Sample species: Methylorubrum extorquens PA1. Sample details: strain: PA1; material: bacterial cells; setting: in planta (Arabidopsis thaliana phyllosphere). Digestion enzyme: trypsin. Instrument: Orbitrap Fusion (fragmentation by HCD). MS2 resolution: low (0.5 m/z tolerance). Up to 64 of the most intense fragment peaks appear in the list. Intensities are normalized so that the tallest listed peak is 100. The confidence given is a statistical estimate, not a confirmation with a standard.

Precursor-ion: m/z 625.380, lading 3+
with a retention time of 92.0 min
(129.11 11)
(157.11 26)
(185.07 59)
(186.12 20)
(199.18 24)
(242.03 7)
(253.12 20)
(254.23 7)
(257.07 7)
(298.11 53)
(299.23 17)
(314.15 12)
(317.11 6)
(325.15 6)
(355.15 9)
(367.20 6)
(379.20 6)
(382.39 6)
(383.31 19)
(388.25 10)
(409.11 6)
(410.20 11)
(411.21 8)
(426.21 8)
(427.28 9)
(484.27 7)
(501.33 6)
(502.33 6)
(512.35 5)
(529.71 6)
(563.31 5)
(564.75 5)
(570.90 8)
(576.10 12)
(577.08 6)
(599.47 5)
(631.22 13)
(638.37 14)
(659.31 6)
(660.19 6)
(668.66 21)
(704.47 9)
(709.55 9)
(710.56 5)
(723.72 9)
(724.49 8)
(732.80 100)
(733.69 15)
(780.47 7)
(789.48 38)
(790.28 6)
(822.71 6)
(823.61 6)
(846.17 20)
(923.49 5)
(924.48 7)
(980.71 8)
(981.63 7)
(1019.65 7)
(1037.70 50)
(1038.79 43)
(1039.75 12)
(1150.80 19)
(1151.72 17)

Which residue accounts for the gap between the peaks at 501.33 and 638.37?
For a gap of 137.04, the match is histidine (H), with residue mass 137.06.

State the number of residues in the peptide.
The peptide has 20 residues.

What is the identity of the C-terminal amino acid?
K = lysine.

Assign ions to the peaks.
129.11 → y1-H2O+
157.11 → a2+
185.07 → b2+
298.11 → b3+
317.11 → y3+
355.15 → y7++
383.31 → a4+
388.25 → y4+
427.28 → y13+++
484.27 → y5-NH3+
501.33 → y5+
576.10 → y12++
638.37 → y6+
668.66 → y14++
709.55 → y7+
710.56 → y7+ isotope
732.80 → y16++
923.49 → y9+
980.71 → y10+
1019.65 → y11-H2O+
1037.70 → y11+
1150.80 → y12+
1151.72 → y12+ isotope

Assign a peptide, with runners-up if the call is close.
- IALIGAGQIGGTLAHLAGLK 99%

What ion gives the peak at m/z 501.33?
m/z 501.33 is assigned as y5+, that is, the last 5 residues (LAGLK), charge 1+.

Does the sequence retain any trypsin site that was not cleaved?
The peptide contains none.